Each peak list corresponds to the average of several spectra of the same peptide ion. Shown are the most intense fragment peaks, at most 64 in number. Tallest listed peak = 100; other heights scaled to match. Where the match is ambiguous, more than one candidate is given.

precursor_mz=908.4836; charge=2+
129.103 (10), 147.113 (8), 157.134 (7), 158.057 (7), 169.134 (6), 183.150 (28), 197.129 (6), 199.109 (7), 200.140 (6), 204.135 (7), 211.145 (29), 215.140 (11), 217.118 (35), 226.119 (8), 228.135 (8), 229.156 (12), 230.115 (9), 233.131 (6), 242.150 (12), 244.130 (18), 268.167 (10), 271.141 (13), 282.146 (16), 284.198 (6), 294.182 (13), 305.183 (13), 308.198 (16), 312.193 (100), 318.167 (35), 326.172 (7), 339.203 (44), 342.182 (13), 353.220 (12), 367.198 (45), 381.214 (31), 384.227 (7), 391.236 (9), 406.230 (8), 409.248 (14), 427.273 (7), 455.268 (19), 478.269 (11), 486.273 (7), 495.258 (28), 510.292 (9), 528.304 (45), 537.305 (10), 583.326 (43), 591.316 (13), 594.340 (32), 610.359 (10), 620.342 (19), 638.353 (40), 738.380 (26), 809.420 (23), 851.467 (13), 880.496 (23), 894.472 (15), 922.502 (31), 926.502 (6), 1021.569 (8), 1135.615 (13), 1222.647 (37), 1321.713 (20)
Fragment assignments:
129.10 → y1-H2O
147.11 → y1
204.14 → y2
226.12 → a3
284.20 → int VAI
305.18 → y3
339.20 → a4
367.20 → b4
384.23 → int AAIQ
406.23 → y4
495.26 → b5
591.32 → y6
738.38 → y7
851.47 → y8
894.47 → b9
922.50 → y9
1021.57 → y10
1135.62 → y11
1222.65 → y12
1321.71 → y13
Proposed sequence: E(-18.01)AAIQVSNVAIFNATTGK
Match probability: 99%
Modifications: cyclisation to pyroglutamate on E1
Formula: C80H130N22O26
Calculated mass: 1814.9527 Da
Cleavages seen: 13 of 17
Order taken from the database: E1-I4, N13-A14

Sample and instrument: Organism: Escherichia coli. Fragmentation technique: HCD.